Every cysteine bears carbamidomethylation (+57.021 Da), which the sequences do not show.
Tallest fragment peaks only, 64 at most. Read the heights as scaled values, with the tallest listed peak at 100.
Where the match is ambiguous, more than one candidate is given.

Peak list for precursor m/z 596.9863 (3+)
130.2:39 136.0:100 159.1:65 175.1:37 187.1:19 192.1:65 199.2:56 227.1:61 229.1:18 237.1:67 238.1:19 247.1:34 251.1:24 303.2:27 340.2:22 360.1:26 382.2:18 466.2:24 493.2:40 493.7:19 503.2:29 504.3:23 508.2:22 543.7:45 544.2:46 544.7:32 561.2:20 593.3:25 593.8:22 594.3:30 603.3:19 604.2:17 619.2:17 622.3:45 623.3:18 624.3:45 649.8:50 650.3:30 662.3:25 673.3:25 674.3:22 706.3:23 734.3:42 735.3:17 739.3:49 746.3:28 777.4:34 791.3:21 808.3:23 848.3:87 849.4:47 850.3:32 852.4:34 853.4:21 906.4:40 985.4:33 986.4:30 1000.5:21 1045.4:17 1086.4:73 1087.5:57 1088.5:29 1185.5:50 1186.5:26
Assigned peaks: 175.1 y1 +R, 603.3 y5, 734.3 y6 +M, 848.3 y7 +N, 985.4 y8 +H, 493.2 y8^2, 1086.4 y9 +T, 544.2 y9^2, 1185.5 y10 +V, 593.3 y10^2, 649.8 y11^2 +I, 706.3 y12^2 +I, 594.3 b10^2, 808.3 b14^2, 247.1 b2-H2O, 360.1 b3-H2O, 237.1 a2, 136.0 imm. Y, 735.3 y6 iso1, 849.4 y7 iso1, 1087.5 y9 iso1, 1186.5 y10 iso1
Sequence: YTIIIVTHNMQQATR (very strong)
Chemical formula: C78H129N23O23S | Calculated mass: 1787.9352 Da | Mass error: +1.0 ppm | Intensity explained: 43% | Backbone bonds with an ion: 9 of 14 | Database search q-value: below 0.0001 | Source protein: Phosphate import ATP-binding protein PstB (pstB, Q10YP7) | Order not fixed by the main ion series: Y1-I3, Q11-T14

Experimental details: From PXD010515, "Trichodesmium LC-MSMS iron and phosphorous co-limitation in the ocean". The sample analysed here came from Trichodesmium erythraeum IMS101. Experimental condition: strain: IMS101. Protease: trypsin. The instrument used was Orbitrap Fusion. Fragment tolerance: 0.5 m/z.